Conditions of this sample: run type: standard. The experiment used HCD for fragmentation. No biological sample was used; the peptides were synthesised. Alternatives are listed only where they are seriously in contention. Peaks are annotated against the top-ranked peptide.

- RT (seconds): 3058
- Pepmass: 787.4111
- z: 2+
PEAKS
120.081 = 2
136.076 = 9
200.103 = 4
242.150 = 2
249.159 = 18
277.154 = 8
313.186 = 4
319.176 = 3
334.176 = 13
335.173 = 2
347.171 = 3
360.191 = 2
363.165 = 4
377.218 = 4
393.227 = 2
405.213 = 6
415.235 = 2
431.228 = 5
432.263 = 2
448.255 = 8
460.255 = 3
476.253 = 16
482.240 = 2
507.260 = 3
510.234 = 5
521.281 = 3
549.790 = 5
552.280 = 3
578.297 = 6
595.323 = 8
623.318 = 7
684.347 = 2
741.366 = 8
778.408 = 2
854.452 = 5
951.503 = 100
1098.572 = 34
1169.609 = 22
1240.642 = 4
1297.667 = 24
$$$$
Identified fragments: 393.227 y_3, 521.281 y_4, 684.347 y_5, 741.366 y_6, 854.452 y_7, 951.503 y_8, 1098.572 y_9, 549.790 y_9²⁺, 1169.609 y_10, 1240.642 y_11, 1297.667 y_12, 277.154 b_2, 334.176 b_3, 405.213 b_4, 476.253 b_5, 623.318 b_6, 249.159 a_2, 377.218 a_4, 448.255 a_5, 595.323 a_6, 778.408 prec-H2O²⁺, 200.103 internal QA, 242.150 internal LGA, 313.186 internal LGAA, 347.171 internal QAF, 363.165 internal YQA, 415.235 internal FPLG, 431.228 internal PLGY, 510.234 internal YQAF, 120.081 imm F, 136.076 imm Y
Peptide call: YLGAAFPLGYQAFR, very high
Formula: C77H108N18O18 | Calculated monoisotopic mass: 1572.8089 Da | Mass error: -0.8 ppm | Backbone bonds with an ion: 10 of 13